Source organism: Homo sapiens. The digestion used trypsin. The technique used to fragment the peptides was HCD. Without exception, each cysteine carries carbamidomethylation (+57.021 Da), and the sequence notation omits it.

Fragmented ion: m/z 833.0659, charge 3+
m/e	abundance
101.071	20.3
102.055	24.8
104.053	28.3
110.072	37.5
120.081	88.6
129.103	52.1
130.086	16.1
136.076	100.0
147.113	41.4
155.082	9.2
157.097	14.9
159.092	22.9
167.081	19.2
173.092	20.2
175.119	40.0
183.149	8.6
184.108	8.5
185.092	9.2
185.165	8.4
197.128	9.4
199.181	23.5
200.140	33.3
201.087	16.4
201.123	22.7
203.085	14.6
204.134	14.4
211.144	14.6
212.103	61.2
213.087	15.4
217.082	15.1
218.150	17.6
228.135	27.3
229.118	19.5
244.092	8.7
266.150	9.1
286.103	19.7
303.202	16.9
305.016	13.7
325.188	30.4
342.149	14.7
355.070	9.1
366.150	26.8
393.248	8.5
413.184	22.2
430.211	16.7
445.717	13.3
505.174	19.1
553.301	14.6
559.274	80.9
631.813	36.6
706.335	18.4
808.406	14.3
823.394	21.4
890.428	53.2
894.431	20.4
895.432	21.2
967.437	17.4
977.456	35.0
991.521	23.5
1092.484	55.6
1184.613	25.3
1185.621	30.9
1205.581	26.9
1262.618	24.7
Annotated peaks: 147.113 (y1), 218.150 (y2), 559.274 (y5), 706.335 (y6), 890.428 (y8), 445.717 (y8(2+)), 977.456 (y9), 1092.484 (y10), 1205.581 (y11), 228.135 (b2), 430.211 (b4), 967.437 (b8), 129.103 (y1-H2O), 130.086 (y1-NH3), 201.123 (y2-NH3), 342.149 (b3-NH3), 413.184 (b4-NH3), 101.071 (a1), 200.140 (a2), 157.097 (internal SP-CO), 167.081 (internal SP-H2O), 184.108 (internal PN-CO), 185.092 (internal SP), 203.085 (internal MA), 212.103 (internal PN), 229.118 (internal LD), 325.188 (internal PNL), 553.301 (internal PNLLD), 102.055 (imm. E), 104.053 (imm. M), 120.081 (imm. F), 136.076 (imm. Y)
Best hit: QVMALCTYPNLLDSPSFPEDAK selected as M+1 - 90%
PTMs: only the fixed ones | Intensity explained: 63% | Species: Homo sapiens | Precursor neutral mass: 2496.176 Da (M+1 peak) | Residues whose order the peaks leave open: Q1-V2, M3-A4, L5-Y8, P9-L11, P15-S16, P18-D20